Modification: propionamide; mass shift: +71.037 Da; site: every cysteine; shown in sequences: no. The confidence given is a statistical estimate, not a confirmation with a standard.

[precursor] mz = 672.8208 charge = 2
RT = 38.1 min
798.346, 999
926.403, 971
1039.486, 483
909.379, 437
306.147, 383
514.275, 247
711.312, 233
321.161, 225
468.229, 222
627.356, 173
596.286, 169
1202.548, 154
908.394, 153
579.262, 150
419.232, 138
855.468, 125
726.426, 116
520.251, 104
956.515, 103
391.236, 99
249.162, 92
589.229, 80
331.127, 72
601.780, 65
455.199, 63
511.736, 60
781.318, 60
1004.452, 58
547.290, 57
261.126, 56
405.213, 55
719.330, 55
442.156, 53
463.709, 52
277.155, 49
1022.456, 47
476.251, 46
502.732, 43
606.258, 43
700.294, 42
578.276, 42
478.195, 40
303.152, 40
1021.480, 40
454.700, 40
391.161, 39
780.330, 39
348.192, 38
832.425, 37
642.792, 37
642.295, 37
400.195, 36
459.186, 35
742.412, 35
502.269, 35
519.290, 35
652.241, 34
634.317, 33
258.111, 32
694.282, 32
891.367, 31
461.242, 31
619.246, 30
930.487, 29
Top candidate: AAYLQSDQFCK
How sure: 99%
Formula: C59H89N15O19S
Theoretical neutral mass: 1343.6180 Da
Error: +6.7 ppm
Share of listed intensity explained: 79%
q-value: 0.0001
Organism: Homo sapiens
Order taken from the database: C10-K11
Annotated peaks: 249.162 YL-28 internal; 277.155 YL internal; 306.147 b3; 321.161 y2; 331.127 QSD internal; 348.192 AYL internal; 391.161 y6-17^2+; 391.236 a4; 405.213 YLQ internal; 419.232 b4; 454.700 y7-18^2+; 455.199 y7-17^2+; 459.186 QSDQ internal; 463.709 y7^2+; 468.229 y3; 476.251 AYLQ internal; 478.195 SDQF internal; 511.736 y8-17^2+; 519.290 a5; 520.251 y8^2+; 547.290 b5; 578.276 y4-18; 579.262 y4-17; 596.286 y4; 601.780 y9^2+; 634.317 b6; 694.282 y5-17; 711.312 y5; 780.330 y6-18; 781.318 y6-17; 798.346 y6; 908.394 y7-18; 909.379 y7-17; 926.403 y7; 1021.480 y8-18; 1022.456 y8-17; 1039.486 y8; 1202.548 y9

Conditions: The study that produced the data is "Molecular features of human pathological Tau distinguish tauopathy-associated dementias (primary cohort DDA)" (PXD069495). Sample origin: Homo sapiens. The enzyme used for digestion was trypsin. The instrument in this experiment was timsTOF Pro.